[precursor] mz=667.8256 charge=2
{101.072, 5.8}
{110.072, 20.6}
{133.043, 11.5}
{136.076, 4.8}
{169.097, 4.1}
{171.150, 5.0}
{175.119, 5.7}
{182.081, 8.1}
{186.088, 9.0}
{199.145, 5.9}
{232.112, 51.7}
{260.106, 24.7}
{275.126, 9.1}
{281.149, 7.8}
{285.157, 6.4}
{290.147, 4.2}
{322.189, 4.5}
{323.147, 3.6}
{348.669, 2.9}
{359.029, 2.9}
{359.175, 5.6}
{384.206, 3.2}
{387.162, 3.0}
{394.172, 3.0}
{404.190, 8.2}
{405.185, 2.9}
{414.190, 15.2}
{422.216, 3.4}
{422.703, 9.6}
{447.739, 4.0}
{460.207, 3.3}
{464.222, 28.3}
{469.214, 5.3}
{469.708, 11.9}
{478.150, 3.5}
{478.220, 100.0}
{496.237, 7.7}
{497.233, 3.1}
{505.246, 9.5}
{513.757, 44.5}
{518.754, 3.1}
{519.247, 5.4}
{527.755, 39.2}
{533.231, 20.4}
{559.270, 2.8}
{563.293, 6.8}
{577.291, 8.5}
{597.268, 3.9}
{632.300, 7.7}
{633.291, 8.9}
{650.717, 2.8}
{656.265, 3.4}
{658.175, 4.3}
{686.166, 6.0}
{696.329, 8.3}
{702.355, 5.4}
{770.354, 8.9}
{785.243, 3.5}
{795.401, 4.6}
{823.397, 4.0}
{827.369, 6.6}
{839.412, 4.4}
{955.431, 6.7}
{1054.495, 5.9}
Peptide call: C(cam)VVHHHGQVVY, probability 99%
PTMs: carbamidomethylation on C1
Molecular formula: C59H87N19O15S
Error: +1.3 ppm
Explained intensity: 66%
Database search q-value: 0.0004
Observed mass: 1333.637 Da
Cleavage: one end was not made by the enzyme
Identified fragments: imm(Q) (101.07); imm(H) (110.07); a1 (133.04); imm(Y) (136.08); int VV-CO (171.15); y1 (182.08); int GQ (186.09); int VV (199.15); a2 (232.11); b2 (260.11); int HH (275.13); y2 (281.15); int GQV (285.16); int HGQ (323.15); b3 (359.18); b7-H2O++ (405.19); b7++ (414.19); int HGQV (422.22); int HHGQ (460.21); b8-H2O++ (469.21); b8-NH3++ (469.71); b8++ (478.22); b4 (496.24); b9-H2O++ (518.75); b9-NH3++ (519.25); b9++ (527.76); b10++ (577.29); b5 (633.29); y6 (702.36); b6 (770.35); b7 (827.37); y7 (839.41); b8 (955.43); b9 (1054.50)

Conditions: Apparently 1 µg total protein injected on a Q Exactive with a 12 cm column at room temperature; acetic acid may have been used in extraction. Cleavage enzyme: trypsin. The method of fragmentation was HCD.